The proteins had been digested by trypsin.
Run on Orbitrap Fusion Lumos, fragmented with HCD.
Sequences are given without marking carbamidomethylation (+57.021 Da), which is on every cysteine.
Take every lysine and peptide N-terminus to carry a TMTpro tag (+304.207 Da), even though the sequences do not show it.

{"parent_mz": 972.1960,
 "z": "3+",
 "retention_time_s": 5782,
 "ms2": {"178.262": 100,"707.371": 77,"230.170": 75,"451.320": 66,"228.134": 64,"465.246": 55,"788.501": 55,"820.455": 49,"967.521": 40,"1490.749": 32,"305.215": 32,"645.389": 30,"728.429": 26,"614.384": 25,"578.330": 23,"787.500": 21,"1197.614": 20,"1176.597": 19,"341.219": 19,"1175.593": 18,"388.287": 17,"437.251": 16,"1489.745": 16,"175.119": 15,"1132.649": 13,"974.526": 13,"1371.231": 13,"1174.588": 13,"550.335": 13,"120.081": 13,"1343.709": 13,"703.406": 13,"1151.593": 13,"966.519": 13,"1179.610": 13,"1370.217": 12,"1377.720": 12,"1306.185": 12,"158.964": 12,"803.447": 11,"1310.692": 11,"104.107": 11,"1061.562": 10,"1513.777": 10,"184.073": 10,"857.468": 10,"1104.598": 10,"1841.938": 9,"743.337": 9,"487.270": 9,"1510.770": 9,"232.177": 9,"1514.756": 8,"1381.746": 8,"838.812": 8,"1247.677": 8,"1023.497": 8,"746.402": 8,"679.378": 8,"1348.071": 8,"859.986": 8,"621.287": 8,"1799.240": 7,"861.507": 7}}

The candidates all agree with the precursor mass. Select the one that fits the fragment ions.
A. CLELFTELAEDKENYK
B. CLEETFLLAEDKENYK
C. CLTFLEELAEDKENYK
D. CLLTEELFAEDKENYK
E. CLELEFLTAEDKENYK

Candidate A, CLELFTELAEDKENYK. Matches among the b and y ions: 16 for A, 13 for B, 12 for C, 10 for D and 13 for E.

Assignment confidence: 99%
Peak labels:
- y1, 451.320
- y2, 614.384
- y3, 728.429
- y4, 857.468
- y5(2+), 645.389
- y11(2+), 974.526
- y13(2+), 1104.598
- b1, 465.246
- b2, 578.330
- b3, 707.371
- b4, 820.455
- b5, 967.521
- b7, 1197.614
- b8, 1310.692
- b9, 1381.746
- b10, 1510.770
- b7-H2O, 1179.610
- a1, 437.251
- a2, 550.335
- a3, 679.378
- prec-NH3(3+), 966.519
- F immonium, 120.081
- intact tag, 305.215